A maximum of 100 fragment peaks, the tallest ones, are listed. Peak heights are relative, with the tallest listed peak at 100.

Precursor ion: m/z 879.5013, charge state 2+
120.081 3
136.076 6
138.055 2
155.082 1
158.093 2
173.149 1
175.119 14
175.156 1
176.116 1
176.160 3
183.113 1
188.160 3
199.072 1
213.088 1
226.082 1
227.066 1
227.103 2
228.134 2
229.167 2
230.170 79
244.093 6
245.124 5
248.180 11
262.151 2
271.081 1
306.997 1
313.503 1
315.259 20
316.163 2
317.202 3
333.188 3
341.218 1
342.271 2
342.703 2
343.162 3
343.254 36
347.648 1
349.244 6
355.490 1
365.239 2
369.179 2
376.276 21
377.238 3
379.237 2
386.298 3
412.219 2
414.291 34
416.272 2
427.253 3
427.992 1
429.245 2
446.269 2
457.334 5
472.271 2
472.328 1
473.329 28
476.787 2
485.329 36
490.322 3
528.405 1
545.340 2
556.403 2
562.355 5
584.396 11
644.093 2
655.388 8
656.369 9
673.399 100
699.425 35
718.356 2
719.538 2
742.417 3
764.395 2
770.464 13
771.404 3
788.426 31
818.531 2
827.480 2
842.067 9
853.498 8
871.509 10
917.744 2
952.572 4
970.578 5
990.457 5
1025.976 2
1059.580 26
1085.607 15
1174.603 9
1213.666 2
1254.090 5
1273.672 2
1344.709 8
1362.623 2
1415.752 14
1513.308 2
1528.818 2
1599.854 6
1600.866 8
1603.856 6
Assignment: [+229.1629]-LAAVDATVN[+0.9840]QVLASR
Confidence in the match: 99%
Mods: a TMT 6/10/11-plex tag on the N-terminus and deamidation on N9
Elemental formula: C73[13C]4H133N20[15N]O25
Theoretical neutral mass: 1756.9886 Da
Explained intensity: 74%
Protein: Protein disulfide-isomerase A6 (PDIA6, Q15084)
Measured neutral mass: 1756.988 Da
Residues the ladder does not order: none
Peak assignments: 673.399 -> y6, 230.170 -> cleaved tag, 343.254 -> b1, 485.329 -> b3, 699.425 -> b5, 414.291 -> b2, 788.426 -> y7, 1059.580 -> y10, 315.259 -> a1, 1085.607 -> b9, 1415.752 -> y14, 175.119 -> y1, 770.464 -> b6, 584.396 -> b4, 871.509 -> b7, 656.369 -> y6-NH3, 1174.603 -> y11, 1344.709 -> y13, 655.388 -> y6-H2O, 853.498 -> b7-H2O, 244.093 -> int(N[+0.9840]Q), 457.334 -> a3, 245.124 -> y2-NH3, 970.578 -> b8, 952.572 -> b8-H2O, 386.298 -> a2, 343.162 -> int(VN[+0.9840]Q), 771.404 -> y7-NH3, 333.188 -> y3, 262.151 -> y2, 1273.672 -> y12, 316.163 -> y3-NH3, 545.340 -> y5, 158.093 -> y1-NH3, 429.245 -> y4-NH3, 228.134 -> int(QV), 1213.666 -> b10, 556.403 -> a4, 446.269 -> y4, 341.218 -> int(QVL)

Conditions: Organism: Homo sapiens. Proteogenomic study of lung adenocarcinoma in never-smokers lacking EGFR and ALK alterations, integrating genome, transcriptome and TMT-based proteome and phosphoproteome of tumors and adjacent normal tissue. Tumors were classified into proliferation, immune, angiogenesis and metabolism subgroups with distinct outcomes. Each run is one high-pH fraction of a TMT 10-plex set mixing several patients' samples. Sample conditions: material: lung tissue; clinical group: never-smoker lung adenocarcinoma without EGFR or ALK alteration; extract: tryptic peptides, high-pH reversed-phase fraction, global proteome; fraction: 16. Digested with trypsin. Which instrument and fragmentation? Q Exactive and HCD.